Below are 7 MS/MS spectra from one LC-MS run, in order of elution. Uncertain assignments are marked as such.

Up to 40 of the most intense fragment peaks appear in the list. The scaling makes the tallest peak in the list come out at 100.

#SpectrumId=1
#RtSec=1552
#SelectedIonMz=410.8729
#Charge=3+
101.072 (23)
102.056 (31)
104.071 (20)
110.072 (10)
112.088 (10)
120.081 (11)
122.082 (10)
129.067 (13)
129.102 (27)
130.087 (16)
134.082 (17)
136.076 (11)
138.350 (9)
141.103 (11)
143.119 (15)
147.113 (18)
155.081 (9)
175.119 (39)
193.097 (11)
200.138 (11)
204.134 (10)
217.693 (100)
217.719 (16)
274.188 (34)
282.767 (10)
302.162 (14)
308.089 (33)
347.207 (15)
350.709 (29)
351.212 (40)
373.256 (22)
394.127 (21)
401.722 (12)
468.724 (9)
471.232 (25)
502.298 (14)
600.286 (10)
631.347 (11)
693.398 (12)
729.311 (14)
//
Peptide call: [Carbamidomethyl]-RQEEEEVVR, probability 55% / RQE[Carbamidomethyl]EEEVVR, probability 15%
Peaks accounted for under the best match: y1 (175.119), y2 (274.188), imm(E) (102.056), b3 (471.232), imm(Q) (101.072), y3 (373.256), b5 (729.311), y4 (502.298), y5 (631.347), imm(R-NH3) (112.088)

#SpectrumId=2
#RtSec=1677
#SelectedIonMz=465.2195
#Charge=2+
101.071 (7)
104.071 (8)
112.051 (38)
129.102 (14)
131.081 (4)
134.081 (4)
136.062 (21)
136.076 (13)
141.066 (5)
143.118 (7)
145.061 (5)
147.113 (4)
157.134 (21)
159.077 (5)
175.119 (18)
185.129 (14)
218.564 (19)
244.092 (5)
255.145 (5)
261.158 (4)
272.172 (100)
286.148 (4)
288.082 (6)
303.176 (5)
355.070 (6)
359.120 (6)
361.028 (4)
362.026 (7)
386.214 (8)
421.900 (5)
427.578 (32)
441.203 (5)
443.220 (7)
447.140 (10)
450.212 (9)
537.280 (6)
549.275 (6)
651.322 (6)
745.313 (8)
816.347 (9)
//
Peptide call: IAD[Carbamidomethyl]DADPR, probability 25% / IADD[Carbamidomethyl]ADPR, probability 20% / IADDAD[Carbamidomethyl]PR, probability 15%
Peaks accounted for under the best match: y2 (272.172), a2 (157.134), y1 (175.119), b2 (185.129), y7 (816.347), y6 (745.313), internal AD[Carbamidomethyl]D (359.120), y2-NH3 (255.145)

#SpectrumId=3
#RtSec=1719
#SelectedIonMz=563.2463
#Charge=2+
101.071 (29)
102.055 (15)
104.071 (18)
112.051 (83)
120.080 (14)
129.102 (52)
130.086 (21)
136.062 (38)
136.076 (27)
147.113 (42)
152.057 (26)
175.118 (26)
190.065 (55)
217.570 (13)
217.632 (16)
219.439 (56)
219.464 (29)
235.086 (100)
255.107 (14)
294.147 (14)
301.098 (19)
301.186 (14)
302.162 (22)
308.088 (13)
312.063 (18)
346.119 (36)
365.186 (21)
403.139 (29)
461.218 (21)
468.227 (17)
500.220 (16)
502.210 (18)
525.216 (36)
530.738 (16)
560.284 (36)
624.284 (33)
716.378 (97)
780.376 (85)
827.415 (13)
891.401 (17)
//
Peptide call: [Carbamidomethyl]-C[Carbamidomethyl]QGVVC[Carbamidomethyl]AM[Oxidation]K, probability 75%
Peaks accounted for: y7-CH4SO (716.378), y7 (780.376), a1 (190.065), y1-H2O (129.102), y1 (147.113), y4 (525.216), y5-CH4SO (560.284), b2 (346.119), y5 (624.284), b3 (403.139), imm(Q) (101.071), y1-NH3 (130.086), y4-CH4SO (461.218), y3 (365.186), b4 (502.210), y8-NH3 (891.401), y2 (294.147), y3-CH4SO (301.186)

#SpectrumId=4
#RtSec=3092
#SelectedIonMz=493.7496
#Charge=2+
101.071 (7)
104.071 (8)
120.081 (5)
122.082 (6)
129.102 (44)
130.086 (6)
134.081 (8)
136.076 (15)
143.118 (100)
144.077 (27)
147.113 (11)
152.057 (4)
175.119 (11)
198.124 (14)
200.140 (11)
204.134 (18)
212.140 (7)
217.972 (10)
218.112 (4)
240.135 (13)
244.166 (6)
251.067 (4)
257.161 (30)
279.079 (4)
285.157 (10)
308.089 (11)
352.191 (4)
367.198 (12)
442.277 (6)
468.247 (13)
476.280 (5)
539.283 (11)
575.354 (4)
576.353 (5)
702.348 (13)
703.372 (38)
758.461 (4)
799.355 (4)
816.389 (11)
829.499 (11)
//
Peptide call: [Carbamidomethyl]-LNYATYGK, probability 90%
Peaks accounted for: a1 (143.118), y1-H2O (129.102), a2 (257.161), y2 (204.134), imm(Y) (136.076), y6 (702.348), y4 (468.247), y3 (367.198), y1 (147.113), y5 (539.283), y7 (816.389), b2 (285.157), y1-NH3 (130.086), y7-NH3 (799.355)

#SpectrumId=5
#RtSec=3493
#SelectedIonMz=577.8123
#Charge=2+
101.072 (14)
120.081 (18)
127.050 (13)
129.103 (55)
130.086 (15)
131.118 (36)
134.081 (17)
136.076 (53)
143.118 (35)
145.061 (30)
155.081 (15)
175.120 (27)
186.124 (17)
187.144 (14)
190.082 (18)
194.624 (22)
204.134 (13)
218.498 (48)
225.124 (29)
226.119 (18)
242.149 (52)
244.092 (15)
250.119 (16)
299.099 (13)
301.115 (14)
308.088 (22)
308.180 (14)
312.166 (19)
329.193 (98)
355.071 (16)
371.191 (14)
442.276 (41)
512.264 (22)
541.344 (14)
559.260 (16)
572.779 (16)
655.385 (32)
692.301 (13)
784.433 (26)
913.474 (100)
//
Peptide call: unidentified

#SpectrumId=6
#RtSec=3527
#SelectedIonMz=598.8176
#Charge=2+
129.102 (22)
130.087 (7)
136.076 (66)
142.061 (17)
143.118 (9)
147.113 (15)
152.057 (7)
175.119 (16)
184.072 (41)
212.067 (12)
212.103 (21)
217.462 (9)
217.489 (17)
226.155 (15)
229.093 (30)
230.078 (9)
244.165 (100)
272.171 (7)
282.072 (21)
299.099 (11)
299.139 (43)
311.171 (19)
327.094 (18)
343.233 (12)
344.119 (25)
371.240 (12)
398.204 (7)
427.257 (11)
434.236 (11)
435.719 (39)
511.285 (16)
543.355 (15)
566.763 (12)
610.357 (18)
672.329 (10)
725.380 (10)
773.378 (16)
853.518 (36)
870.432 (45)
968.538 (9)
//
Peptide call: [Carbamidomethyl]-GNDPNVSLVPK, probability 50%
Peaks accounted for: y2 (244.165), y8 (853.518), b2 (229.093), b3 (344.119), y1-H2O (129.102), internal PNV (311.171), b3-NH3 (327.094), internal PNVSLV (610.357), internal PNVSL (511.285), y5 (543.355), y2-H2O (226.155), y1 (147.113), b2-NH3 (212.067), y3 (343.233), y8(2+) (427.257), y9 (968.538), y1-NH3 (130.087), internal PNVS (398.204)

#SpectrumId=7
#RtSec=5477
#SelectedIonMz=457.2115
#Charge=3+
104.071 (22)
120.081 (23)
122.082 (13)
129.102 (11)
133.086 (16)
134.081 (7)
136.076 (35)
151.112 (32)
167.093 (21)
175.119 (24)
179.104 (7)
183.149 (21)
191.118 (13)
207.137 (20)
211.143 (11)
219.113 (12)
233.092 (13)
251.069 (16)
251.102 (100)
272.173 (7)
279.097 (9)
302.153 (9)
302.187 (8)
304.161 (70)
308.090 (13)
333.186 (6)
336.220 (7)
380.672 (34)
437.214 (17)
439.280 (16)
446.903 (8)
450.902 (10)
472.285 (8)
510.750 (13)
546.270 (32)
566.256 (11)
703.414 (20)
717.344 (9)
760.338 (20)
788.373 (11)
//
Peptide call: DYAFIH[Carbamidomethyl]FDER, probability 75%
Peaks accounted for: a2 (251.102), y2 (304.161), imm(Y) (136.076), y5(2+) (380.672), y8(2+) (546.270), y1 (175.119), imm(F) (120.081), y5 (760.338), y6(2+) (437.214), y7(2+) (510.750), internal AF-CO (191.118), internal AF (219.113), y4 (566.256), b2 (279.097)

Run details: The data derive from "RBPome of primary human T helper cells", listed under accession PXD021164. The sample was taken from Homo sapiens. Recorded for this sample: material: CD4+ T helper cells (TH0 culture); treatment: UV crosslinking; extract: oligo-dT RNA interactome capture eluate, RNase treated. For digestion, trypsin was used. Run on Q Exactive HF, fragmented with HCD.